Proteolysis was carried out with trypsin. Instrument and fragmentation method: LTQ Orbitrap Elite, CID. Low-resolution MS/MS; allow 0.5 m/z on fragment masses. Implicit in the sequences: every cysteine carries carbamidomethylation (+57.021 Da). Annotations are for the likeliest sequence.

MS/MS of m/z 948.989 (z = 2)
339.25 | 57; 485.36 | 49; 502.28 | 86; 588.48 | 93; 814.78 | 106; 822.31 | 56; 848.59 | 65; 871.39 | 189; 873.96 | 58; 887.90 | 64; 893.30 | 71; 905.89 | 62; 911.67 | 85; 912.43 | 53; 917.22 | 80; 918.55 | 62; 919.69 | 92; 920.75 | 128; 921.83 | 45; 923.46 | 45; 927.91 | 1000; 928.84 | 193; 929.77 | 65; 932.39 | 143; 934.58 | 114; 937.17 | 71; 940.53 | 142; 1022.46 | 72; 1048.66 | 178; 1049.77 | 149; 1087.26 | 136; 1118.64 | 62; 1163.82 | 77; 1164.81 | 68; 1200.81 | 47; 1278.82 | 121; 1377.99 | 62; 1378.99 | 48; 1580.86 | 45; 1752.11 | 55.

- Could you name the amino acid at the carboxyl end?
  K, lysine.

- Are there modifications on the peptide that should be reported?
  Yes (carbamylation on the N-terminus).

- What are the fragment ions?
  - y15^2, 871.39
- y9, 1048.66
- y9 isotope, 1049.77
- y11, 1278.82
- y14^2, 814.78
- y5, 588.48
- y8, 919.69
- b4-H2O, 502.28
- y10, 1163.82
- y10 isotope, 1164.81
- y7, 848.59
- y12, 1377.99
- b3-H2O, 339.25
- y12 isotope, 1378.99
- b13, 1580.86

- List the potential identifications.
  (carb)-LLSYVDDEAFIRDVAK (confidence 0.85); another sequence or form (confidence 0.15)

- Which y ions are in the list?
  y5, y7, y8, y9, y10, y11, y12, y14 and y15.

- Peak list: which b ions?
  b13.

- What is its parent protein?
  Glycogen phosphorylase, muscle form (Pygm, Q9WUB3), residues 522 to 537 (other genes whose proteins hold it: 1).

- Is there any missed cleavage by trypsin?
  1 (after R12).